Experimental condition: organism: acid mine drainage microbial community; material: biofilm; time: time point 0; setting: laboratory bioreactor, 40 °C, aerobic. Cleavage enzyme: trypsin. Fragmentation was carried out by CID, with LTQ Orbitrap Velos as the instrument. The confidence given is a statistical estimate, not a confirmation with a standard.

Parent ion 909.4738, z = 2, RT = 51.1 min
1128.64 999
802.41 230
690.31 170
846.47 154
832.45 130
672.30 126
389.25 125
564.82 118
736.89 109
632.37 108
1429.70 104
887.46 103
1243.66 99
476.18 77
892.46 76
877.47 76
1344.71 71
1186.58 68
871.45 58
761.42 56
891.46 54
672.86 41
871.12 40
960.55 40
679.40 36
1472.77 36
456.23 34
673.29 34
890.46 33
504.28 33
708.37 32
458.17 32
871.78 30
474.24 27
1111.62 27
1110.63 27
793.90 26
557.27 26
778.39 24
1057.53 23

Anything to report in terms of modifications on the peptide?
Modifications to report: none.

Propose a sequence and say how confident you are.
TLMGATDPAKAEKDTLR (confidence 99%)

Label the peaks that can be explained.
| m/z | ion |
|---|---|
| 389.25 | y3 |
| 456.23 | b5-H2O |
| 474.24 | b5 |
| 504.28 | y4 |
| 557.27 | b6-H2O |
| 564.82 | y10++ |
| 632.37 | y5 |
| 672.30 | b7-H2O |
| 672.86 | y12++ |
| 690.31 | b7 |
| 708.37 | y13++ |
| 736.89 | y14++ |
| 761.42 | y6 |
| 802.41 | y15++ |
| 832.45 | y7 |
| 960.55 | y8 |
| 1057.53 | b11 |
| 1110.63 | y10-H2O |
| 1128.64 | y10 |
| 1186.58 | b12 |
| 1243.66 | y11 |
| 1344.71 | y12 |
| 1429.70 | b14 |
| 1472.77 | y14 |

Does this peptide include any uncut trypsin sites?
Uncut after K10 and K13; total 2.

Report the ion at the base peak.
m/z 1128.64 is labelled y10, which refers to the last 10 residues (PAKAEKDTLR), charge 1+.

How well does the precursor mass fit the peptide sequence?
A theoretical m/z of 909.4749 puts the error at -1.2 ppm.